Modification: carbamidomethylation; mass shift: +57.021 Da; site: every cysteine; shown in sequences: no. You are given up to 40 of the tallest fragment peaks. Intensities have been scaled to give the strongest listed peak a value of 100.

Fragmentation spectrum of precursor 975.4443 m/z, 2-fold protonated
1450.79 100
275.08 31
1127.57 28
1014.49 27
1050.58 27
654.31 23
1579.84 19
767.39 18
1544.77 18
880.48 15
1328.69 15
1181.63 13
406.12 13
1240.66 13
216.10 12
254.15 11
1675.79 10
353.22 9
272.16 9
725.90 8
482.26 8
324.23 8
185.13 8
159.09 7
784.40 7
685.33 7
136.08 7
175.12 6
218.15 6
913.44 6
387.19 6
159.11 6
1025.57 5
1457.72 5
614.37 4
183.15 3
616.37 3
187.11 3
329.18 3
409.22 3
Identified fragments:
218.15  y2 +AK
654.31  y6
767.39  y7 +L
880.48  y8 +I
1050.58  y10 +GL
1181.63  y11 +M
1328.69  y12 +F
1457.72  y13 +E
1544.77  y14 +S
1675.79  y15 +M
275.08  b2 +NC
406.12  b3 +M
329.18  y3-H2O
136.08  imm Y
Suggested sequence: NCMSEFMGLILGSYEAK
Probability: 0.99
Intensity explained: 39%
Backbone bonds with an ion: 10 of 16
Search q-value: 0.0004
Species: Nematostella vectensis
Precursor neutral mass: 1948.874 Da
Residues whose order the peaks leave open: N1-C2, G8-L9, G12-E15, A16-K17

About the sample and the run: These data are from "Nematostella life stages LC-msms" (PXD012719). The origin of the sample is Nematostella vectensis. The sample was digested using trypsin. Note that the instrument was Q Exactive. Processing: isotope clusters collapsed and converted to charge 1; other peaks left as measured.